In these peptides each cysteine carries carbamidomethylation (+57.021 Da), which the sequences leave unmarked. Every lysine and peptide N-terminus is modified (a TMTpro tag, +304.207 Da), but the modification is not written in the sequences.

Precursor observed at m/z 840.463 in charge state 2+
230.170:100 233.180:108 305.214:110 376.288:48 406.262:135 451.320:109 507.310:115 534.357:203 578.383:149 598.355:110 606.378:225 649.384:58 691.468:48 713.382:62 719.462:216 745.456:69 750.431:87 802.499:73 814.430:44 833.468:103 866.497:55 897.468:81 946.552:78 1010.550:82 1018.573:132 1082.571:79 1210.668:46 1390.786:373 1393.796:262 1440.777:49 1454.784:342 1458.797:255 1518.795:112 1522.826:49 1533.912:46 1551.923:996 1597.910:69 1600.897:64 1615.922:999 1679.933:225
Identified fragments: 451.320 -> y1 +K, 598.355 -> y2 +M[Oxidation], 713.382 -> y3 +D, 814.430 -> y4 +T, 406.262 -> b1 +T, 507.310 -> b2 +T, 606.378 -> b3 +V, 719.462 -> b4 +L, 866.497 -> b5 +M[Oxidation], 1082.571 -> b7 +TD, 534.357 -> y2-CH4SO, 649.384 -> y3-CH4SO, 750.431 -> y4-CH4SO, 897.468 -> y5-CH4SO, 1010.550 -> y6-CH4SO, 1210.668 -> y8-CH4SO, 802.499 -> b5-CH4SO, 1018.573 -> b7-CH4SO, 578.383 -> a3, 691.468 -> a4, 305.214 -> tag ion
Proposed peptides:
#1 TTVLM[Oxidation]TDM[Oxidation]K | 0.99
Modifications: oxidation on M5 and oxidation on M8; Calculated monoisotopic mass: 1678.9131 Da; Bonds covered: 8 of 8; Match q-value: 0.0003; Source protein: 2-iminobutanoate/2-iminopropanoate deaminase (RIDA, A0A9F2QW89); Residues: 79-87; Protein's organism: Python bivittatus

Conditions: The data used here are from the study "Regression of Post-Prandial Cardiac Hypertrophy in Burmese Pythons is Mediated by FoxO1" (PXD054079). In terms of species, the sample is from Python bivittatus. Experimental condition: material: heart ventricle tissue; mixed: pooled feeding timepoints (TMT multiplex). The digestion used trypsin. Spectra were acquired on Q Exactive HF-X. Where isotope peaks gave a fragment's charge, it was converted to its singly charged m/z.